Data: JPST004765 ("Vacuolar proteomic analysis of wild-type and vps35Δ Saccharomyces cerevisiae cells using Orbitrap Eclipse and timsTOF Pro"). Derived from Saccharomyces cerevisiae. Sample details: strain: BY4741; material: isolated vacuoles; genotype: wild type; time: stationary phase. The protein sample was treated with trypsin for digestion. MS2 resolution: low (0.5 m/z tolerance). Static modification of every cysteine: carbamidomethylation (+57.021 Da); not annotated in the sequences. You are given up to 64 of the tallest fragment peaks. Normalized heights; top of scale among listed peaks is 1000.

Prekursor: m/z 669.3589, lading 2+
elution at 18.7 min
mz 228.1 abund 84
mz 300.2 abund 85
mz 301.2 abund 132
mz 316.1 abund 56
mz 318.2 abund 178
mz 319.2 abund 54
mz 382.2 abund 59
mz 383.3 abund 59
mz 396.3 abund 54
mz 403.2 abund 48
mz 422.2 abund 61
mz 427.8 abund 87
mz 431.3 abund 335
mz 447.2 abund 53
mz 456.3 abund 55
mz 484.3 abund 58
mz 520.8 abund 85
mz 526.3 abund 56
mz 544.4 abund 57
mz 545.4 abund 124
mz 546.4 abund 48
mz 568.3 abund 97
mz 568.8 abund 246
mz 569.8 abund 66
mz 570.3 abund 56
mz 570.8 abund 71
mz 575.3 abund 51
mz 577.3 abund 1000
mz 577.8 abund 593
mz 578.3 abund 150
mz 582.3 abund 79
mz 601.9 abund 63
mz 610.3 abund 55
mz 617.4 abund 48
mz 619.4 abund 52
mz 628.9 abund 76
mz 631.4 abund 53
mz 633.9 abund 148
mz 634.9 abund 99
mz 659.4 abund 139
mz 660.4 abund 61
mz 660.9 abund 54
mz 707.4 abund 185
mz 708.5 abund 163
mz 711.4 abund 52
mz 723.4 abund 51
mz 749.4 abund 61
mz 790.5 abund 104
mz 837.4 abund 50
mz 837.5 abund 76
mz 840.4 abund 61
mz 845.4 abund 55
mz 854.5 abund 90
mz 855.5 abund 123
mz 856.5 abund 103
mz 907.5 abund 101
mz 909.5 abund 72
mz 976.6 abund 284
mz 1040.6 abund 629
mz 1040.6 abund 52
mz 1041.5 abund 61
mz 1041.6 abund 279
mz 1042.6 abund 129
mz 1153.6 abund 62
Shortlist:
1. ALLGEM(+15.99)YLLNGK [0.99]
Theoretical neutral mass: 1336.7061 Da
Precursor mass error: -2.1 ppm
Protein's organism: Saccharomyces cerevisiae
Cleavage: one end was not made by the enzyme
Order not fixed by the main ion series: G4-E5, N10-K12
Interpreted peaks:
mz 228.1 abund 84 <?>
mz 300.2 abund 85 <y3-H2O>
mz 301.2 abund 132 <y3-NH3>
mz 316.1 abund 56 <?>
mz 318.2 abund 178 <y3>
mz 319.2 abund 54 <?>
mz 382.2 abund 59 <?>
mz 383.3 abund 59 <?>
mz 396.3 abund 54 <?>
mz 403.2 abund 48 <?>
mz 422.2 abund 61 <?>
mz 427.8 abund 87 <y7^2>
mz 431.3 abund 335 <y4>
mz 447.2 abund 53 <?>
mz 456.3 abund 55 <a5>
mz 484.3 abund 58 <b5>
mz 520.8 abund 85 <y9^2>
mz 526.3 abund 56 <?>
mz 544.4 abund 57 <y5>
mz 545.4 abund 124 <?>
mz 546.4 abund 48 <?>
mz 568.3 abund 97 <y10-H2O^2>
mz 568.8 abund 246 <?>
mz 569.8 abund 66 <?>
mz 570.3 abund 56 <?>
mz 570.8 abund 71 <?>
mz 575.3 abund 51 <?>
mz 577.3 abund 1000 <y10^2>
mz 577.8 abund 593 <?>
mz 578.3 abund 150 <?>
mz 582.3 abund 79 <?>
mz 601.9 abund 63 <?>
mz 610.3 abund 55 <?>
mz 617.4 abund 48 <?>
mz 619.4 abund 52 <?>
mz 628.9 abund 76 <?>
mz 631.4 abund 53 <b6>
mz 633.9 abund 148 <y11^2>
mz 634.9 abund 99 <?>
mz 659.4 abund 139 <?>
mz 660.4 abund 61 <?>
mz 660.9 abund 54 <?>
mz 707.4 abund 185 <y6>
mz 708.5 abund 163 <?>
mz 711.4 abund 52 <?>
mz 723.4 abund 51 <?>
mz 749.4 abund 61 <?>
mz 790.5 abund 104 <?>
mz 837.4 abund 50 <?>
mz 837.5 abund 76 <y7-NH3>
mz 840.4 abund 61 <?>
mz 845.4 abund 55 <?>
mz 854.5 abund 90 <y7>
mz 855.5 abund 123 <?>
mz 856.5 abund 103 <?>
mz 907.5 abund 101 <b8>
mz 909.5 abund 72 <?>
mz 976.6 abund 284 <?>
mz 1040.6 abund 629 <y9>
mz 1040.6 abund 52 <?>
mz 1041.5 abund 61 <?>
mz 1041.6 abund 279 <?>
mz 1042.6 abund 129 <?>
mz 1153.6 abund 62 <y10>